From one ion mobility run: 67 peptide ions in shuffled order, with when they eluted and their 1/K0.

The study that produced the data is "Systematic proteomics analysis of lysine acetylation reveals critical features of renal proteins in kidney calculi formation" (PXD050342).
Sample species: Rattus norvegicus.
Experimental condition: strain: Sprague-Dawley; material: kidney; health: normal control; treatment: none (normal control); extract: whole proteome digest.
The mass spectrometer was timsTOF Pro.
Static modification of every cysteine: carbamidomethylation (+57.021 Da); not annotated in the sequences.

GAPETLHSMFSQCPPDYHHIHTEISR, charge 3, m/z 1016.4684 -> 1/K0 1.105, RT 44.9 min
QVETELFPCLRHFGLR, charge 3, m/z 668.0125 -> 1/K0 0.879, RT 68.0 min
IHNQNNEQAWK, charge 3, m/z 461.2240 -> 1/K0 0.768, RT 8.3 min
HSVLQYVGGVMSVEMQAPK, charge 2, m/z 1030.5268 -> 1/K0 1.213, RT 71.1 min
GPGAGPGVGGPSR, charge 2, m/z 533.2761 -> 1/K0 0.838, RT 9.8 min
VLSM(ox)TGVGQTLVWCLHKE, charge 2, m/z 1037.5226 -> 1/K0 1.297, RT 59.9 min
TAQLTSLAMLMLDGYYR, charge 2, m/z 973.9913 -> 1/K0 1.191, RT 82.7 min
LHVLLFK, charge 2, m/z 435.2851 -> 1/K0 0.809, RT 47.2 min
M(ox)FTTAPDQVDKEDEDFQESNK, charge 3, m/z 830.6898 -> 1/K0 0.954, RT 30.4 min
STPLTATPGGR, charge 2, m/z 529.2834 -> 1/K0 0.863, RT 16.2 min
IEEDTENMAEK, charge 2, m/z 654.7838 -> 1/K0 0.973, RT 11.7 min
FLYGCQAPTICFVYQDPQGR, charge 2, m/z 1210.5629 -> 1/K0 1.290, RT 74.9 min
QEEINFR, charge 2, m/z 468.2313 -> 1/K0 0.846, RT 22.7 min
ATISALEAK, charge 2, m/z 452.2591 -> 1/K0 0.821, RT 22.7 min
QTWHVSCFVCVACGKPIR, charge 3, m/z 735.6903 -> 1/K0 1.021, RT 50.5 min
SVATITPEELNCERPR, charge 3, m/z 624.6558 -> 1/K0 0.929, RT 36.1 min
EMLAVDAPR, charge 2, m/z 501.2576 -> 1/K0 0.897, RT 31.3 min
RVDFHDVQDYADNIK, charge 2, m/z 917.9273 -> 1/K0 1.152, RT 43.3 min
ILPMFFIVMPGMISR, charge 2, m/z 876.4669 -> 1/K0 1.093, RT 87.9 min
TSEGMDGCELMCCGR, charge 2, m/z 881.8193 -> 1/K0 1.077, RT 32.6 min
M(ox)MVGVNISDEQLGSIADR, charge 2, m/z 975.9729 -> 1/K0 1.186, RT 60.4 min
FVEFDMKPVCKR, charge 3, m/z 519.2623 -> 1/K0 0.816, RT 34.6 min
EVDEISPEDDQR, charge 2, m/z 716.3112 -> 1/K0 0.989, RT 17.4 min
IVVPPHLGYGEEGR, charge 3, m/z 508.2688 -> 1/K0 0.806, RT 39.4 min
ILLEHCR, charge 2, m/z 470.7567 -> 1/K0 0.867, RT 13.2 min
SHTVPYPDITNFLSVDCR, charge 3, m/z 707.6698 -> 1/K0 0.889, RT 73.6 min
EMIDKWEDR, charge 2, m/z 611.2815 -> 1/K0 0.949, RT 24.3 min
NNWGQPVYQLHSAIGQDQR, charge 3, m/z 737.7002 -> 1/K0 0.921, RT 47.1 min
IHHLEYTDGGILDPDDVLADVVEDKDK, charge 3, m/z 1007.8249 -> 1/K0 1.187, RT 74.2 min
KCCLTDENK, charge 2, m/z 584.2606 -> 1/K0 0.889, RT 6.8 min
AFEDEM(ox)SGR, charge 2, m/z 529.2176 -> 1/K0 0.857, RT 9.1 min
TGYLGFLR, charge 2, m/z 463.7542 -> 1/K0 0.823, RT 58.2 min
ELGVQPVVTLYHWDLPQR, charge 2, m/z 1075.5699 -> 1/K0 1.321, RT 77.0 min
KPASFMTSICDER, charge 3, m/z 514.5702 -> 1/K0 0.786, RT 32.8 min
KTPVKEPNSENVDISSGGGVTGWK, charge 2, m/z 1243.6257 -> 1/K0 1.278, RT 32.0 min
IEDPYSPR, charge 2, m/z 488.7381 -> 1/K0 0.844, RT 19.5 min
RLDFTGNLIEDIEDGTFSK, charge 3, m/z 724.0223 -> 1/K0 0.886, RT 80.0 min
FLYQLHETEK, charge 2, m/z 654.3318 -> 1/K0 0.999, RT 29.6 min
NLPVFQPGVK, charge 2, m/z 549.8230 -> 1/K0 0.886, RT 47.4 min
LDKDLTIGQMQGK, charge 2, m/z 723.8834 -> 1/K0 1.034, RT 28.6 min
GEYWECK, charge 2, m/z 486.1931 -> 1/K0 0.832, RT 19.1 min
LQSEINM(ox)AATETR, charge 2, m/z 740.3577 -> 1/K0 1.020, RT 35.4 min
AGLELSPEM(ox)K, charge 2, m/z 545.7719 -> 1/K0 0.885, RT 33.6 min
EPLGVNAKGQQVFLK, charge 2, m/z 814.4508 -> 1/K0 1.089, RT 50.1 min
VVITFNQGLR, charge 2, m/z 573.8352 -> 1/K0 0.890, RT 49.0 min
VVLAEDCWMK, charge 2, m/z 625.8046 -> 1/K0 0.954, RT 49.8 min
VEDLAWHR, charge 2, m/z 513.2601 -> 1/K0 0.869, RT 22.6 min
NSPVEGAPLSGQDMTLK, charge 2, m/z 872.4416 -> 1/K0 1.098, RT 46.1 min
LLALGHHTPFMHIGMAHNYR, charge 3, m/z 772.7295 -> 1/K0 1.026, RT 42.5 min
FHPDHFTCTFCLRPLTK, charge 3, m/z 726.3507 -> 1/K0 0.978, RT 48.6 min
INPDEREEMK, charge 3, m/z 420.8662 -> 1/K0 0.765, RT 8.8 min
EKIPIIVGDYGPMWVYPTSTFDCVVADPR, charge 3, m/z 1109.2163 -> 1/K0 1.128, RT 80.4 min
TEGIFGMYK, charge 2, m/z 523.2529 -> 1/K0 0.863, RT 50.6 min
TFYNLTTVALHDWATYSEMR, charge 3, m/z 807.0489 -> 1/K0 0.970, RT 79.8 min
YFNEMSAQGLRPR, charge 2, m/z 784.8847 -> 1/K0 1.091, RT 33.7 min
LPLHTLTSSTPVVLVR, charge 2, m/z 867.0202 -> 1/K0 1.150, RT 60.1 min
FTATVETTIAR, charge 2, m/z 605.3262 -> 1/K0 0.920, RT 35.2 min
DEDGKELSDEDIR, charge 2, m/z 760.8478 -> 1/K0 1.028, RT 17.0 min
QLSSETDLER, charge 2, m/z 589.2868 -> 1/K0 0.932, RT 16.9 min
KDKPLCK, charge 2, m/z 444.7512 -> 1/K0 0.801, RT 4.1 min
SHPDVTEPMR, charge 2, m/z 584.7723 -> 1/K0 0.903, RT 11.7 min
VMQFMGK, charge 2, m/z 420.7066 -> 1/K0 0.792, RT 28.8 min
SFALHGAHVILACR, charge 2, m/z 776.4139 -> 1/K0 1.118, RT 37.4 min
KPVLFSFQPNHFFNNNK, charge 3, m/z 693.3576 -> 1/K0 0.886, RT 61.0 min
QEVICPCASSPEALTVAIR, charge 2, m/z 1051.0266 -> 1/K0 1.219, RT 63.5 min
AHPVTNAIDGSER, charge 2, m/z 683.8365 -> 1/K0 0.968, RT 9.9 min
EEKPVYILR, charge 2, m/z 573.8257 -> 1/K0 0.939, RT 28.8 min